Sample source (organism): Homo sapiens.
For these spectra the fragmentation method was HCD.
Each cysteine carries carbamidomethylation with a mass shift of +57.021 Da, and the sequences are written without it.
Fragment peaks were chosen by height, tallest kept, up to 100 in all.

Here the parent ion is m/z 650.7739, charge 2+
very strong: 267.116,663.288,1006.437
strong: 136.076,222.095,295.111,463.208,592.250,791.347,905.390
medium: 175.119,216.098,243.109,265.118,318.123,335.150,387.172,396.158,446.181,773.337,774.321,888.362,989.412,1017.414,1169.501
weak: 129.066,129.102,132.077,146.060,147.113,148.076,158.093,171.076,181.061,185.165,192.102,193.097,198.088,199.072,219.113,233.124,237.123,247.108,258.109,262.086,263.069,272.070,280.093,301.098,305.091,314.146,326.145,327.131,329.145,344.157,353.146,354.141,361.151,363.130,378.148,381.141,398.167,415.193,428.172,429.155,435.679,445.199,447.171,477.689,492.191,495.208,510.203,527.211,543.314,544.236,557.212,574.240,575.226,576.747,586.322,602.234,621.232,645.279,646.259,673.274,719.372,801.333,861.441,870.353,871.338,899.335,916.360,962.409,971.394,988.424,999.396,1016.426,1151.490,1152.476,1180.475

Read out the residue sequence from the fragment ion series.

The precursor m/z of 650.7739 at charge 2+ translates to a neutral mass of 1299.533 Da.

With water plus a proton (19.018) as the starting point, the y ladder from the C-terminus reads:
y1 175.119: +156.101 = R
y2 335.150: +160.031 = C(+57.02)
y3 463.208: +128.058 = Q
y4 592.250: +129.042 = E
y5 663.288: +71.038 = A
y6 791.347: +128.059 = Q
y7 905.390: +114.043 = N
y8 1006.437: +101.047 = T
y9 1169.501: +163.064 = Y
Intact peptide (MH+) less the final y ion: 131.04 = M

The b ions, taken from the N-terminus, build up from a proton (1.007):
b2 295.111: +294.104 = a gap, perhaps F + M(+15.99), or M + Y
b3 396.158: +101.047 = T
b4 510.203: +114.045 = N

So the match is MYTNQAEQCR, and its mass works out to 1299.534 Da.

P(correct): 99%
Peak identities: 136.076 imm. Y | 158.093 y1-NH3 | 175.119 y1 | 198.088 int TN-H2O | 216.098 int TN | 237.123 int YT-CO | 243.109 int NQ | 247.108 int YT-H2O | 258.109 int EQ | 265.118 int YT | 267.116 a2 | 295.111 b2 | 314.146 int NQA | 318.123 y2-NH3 | 326.145 int TNQ-H2O | 329.145 int QAE | 335.150 y2 | 344.157 int TNQ | 378.148 b3-H2O | 387.172 y6-H2O^2 | 396.158 b3 | 415.193 int TNQA | 445.199 y3-H2O | 446.181 y3-NH3 | 463.208 y3 | 492.191 b4-H2O | 495.208 y8-NH3^2 | 510.203 b4 | 574.240 y4-H2O | 575.226 y4-NH3 | 592.250 y4 | 621.232 b5-NH3 | 645.279 y5-H2O | 646.259 y5-NH3 | 663.288 y5 | 773.337 y6-H2O | 774.321 y6-NH3 | 791.347 y6 | 888.362 y7-NH3 | 905.390 y7 | 988.424 y8-H2O | 989.412 y8-NH3 | 1006.437 y8 | 1151.490 y9-H2O | 1152.476 y9-NH3 | 1169.501 y9